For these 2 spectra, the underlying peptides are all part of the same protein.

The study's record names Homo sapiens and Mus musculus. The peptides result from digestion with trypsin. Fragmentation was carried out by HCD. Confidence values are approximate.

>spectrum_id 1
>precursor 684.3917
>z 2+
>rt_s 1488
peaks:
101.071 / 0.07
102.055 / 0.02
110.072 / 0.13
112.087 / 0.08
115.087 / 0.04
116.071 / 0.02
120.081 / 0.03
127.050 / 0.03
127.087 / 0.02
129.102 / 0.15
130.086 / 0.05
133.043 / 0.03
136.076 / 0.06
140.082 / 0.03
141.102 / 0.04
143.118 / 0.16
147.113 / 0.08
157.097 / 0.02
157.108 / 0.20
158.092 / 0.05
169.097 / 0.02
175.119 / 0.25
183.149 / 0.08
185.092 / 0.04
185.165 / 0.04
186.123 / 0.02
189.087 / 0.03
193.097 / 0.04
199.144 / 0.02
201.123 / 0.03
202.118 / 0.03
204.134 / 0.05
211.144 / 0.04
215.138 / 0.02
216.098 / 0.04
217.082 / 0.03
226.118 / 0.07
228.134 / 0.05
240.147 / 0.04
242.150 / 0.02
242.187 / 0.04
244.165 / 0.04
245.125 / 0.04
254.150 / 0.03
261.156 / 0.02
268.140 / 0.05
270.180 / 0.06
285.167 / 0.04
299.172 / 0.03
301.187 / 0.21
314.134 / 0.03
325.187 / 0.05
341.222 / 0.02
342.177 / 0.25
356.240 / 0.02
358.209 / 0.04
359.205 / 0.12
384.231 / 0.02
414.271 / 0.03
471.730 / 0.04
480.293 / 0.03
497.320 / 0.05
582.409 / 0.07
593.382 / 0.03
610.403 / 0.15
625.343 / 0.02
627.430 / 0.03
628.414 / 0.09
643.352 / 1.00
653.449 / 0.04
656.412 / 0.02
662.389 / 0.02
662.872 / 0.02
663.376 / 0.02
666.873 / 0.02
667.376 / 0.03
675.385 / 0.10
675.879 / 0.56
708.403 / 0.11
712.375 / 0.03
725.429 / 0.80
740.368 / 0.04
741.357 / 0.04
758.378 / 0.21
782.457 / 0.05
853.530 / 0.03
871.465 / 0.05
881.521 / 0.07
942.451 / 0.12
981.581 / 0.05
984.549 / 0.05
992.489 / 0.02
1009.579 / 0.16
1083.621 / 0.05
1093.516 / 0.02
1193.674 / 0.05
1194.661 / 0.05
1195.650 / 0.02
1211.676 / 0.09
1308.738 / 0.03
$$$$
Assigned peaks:
mz,ion
175.119,y1 +R
359.205,y3 +PS
643.352,y6 +GVQ
758.378,y7 +N(+0.98)
871.465,y8 +L
984.549,y9 +L
1083.621,y10 +V
1211.676,y11 +Q
285.167,b2 +RQ
384.231,b3 +V
497.320,b4 +L
610.403,b5 +L
725.429,b6 +N(+0.98)
782.457,b7 +G
881.521,b8 +V
1009.579,b9 +Q
1193.674,b11 +PS
157.108,y1-H2O
158.092,y1-NH3
245.125,y2-NH3
342.177,y3-NH3
625.343,y6-H2O
740.368,y7-H2O
741.357,y7-NH3
1194.661,y11-NH3
268.140,b2-NH3
480.293,b4-NH3
593.382,b5-NH3
708.403,b6-NH3
356.240,a3
582.409,a5
853.530,a8
981.581,a9
675.385,p-H2O²⁺
675.879,p-NH3²⁺
129.102,internal-GV-CO
157.097,internal-GV
185.092,internal-PS
226.118,internal-QP
228.134,internal-QV
325.187,internal-VQP
101.071,immonium Q
112.087,immonium R-NH3
Sequences that fit:
  RQVLLN(+0.98)GVQPSR (high)

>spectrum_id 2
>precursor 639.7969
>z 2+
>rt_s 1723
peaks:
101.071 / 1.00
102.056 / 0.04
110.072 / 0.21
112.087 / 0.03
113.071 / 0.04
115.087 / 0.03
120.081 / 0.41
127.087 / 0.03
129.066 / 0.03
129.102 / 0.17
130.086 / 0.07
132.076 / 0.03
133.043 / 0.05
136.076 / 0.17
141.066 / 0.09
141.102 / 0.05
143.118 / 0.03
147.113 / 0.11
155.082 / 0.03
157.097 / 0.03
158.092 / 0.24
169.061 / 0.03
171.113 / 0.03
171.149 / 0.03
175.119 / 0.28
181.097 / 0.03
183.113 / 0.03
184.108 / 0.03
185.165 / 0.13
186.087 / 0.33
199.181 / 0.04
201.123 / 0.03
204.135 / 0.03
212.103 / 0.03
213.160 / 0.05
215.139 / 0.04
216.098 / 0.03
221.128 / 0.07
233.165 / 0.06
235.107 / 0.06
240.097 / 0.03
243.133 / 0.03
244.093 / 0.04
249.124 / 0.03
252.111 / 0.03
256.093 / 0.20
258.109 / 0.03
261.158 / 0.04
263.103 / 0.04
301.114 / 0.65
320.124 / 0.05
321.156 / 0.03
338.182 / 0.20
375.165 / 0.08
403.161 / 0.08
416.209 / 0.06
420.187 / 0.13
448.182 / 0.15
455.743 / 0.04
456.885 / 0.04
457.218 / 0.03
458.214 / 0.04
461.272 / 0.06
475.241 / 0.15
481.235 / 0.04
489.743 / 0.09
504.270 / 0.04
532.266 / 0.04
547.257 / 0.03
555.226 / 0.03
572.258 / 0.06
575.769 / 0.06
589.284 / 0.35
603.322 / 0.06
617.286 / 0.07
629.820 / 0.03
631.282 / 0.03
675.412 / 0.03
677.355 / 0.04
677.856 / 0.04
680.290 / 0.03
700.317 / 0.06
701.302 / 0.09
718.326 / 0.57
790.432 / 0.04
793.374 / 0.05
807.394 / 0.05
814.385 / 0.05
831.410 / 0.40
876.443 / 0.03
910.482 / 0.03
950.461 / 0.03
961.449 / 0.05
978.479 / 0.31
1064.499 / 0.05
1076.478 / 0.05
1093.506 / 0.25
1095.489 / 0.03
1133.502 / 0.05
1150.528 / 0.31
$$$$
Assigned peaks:
mz,ion
175.119,y1 +R
338.182,y2 +Y
475.241,y3 +H
589.284,y4 +N
718.326,y5 +E
831.410,y6 +L
416.209,y6²⁺
978.479,y7 +F
489.743,y7²⁺
1093.506,y8 +D
547.257,y8²⁺
1150.528,y9 +G
575.769,y9²⁺
129.066,b1 +(+57.02)-A
186.087,b2 +G
301.114,b3 +D
448.182,b4 +F
321.156,y2-NH3
458.214,y3-NH3
572.258,y4-NH3
700.317,y5-H2O
701.302,y5-NH3
814.385,y6-NH3
961.449,y7-NH3
481.235,y7-NH3²⁺
1076.478,y8-NH3
1133.502,y9-NH3
101.071,a1
158.092,a2
420.187,a4
631.282,p-NH3²⁺
215.139,internal-LE-CO
216.098,internal-EN-CO
233.165,internal-FL-CO
235.107,internal-DF-CO
243.133,internal-LE
244.093,internal-EN
252.111,internal-NH
261.158,internal-FL
263.103,internal-DF
320.124,internal-GDF
102.056,immonium E
110.072,immonium H
112.087,immonium R-NH3
120.081,immonium F
136.076,immonium Y
Sequences that fit:
  (+57.02)-AGDFLENHYR (fairly high)

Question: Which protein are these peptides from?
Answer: Complement C3 (C3, Q2UVX4, Bos taurus).